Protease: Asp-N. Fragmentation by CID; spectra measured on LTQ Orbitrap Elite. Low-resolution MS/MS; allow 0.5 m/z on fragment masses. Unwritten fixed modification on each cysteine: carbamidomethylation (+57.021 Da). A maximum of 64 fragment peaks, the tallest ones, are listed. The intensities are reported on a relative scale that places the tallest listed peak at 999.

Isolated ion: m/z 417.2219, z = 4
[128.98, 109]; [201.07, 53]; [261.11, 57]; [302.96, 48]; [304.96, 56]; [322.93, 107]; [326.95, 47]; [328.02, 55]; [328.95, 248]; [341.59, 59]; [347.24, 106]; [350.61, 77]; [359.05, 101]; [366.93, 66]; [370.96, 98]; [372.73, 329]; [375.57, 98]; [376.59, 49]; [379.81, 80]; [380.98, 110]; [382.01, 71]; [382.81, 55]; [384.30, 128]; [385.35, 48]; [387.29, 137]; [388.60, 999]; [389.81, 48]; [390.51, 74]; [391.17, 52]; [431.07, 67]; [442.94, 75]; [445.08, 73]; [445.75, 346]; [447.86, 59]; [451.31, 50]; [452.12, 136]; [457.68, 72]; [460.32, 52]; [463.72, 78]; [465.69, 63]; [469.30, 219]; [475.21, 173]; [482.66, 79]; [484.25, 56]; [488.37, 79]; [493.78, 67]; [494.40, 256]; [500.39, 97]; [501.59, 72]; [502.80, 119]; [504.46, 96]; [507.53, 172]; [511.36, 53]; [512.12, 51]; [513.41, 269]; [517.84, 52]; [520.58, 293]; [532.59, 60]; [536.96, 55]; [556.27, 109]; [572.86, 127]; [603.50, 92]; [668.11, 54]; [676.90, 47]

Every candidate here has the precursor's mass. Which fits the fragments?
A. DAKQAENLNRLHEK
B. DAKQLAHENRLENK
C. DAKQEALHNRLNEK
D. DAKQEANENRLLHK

Candidate B: DAKQLAHENRLENK.

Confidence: 99%
Interpreted peaks:
261.11 → y2
370.96 → y9^3
387.29 → y6^2
388.60 → b10^3
452.12 → y7^2
504.46 → b9^2
507.53 → b13^3
520.58 → y8^2
556.27 → b5
603.50 → y10-H2O^2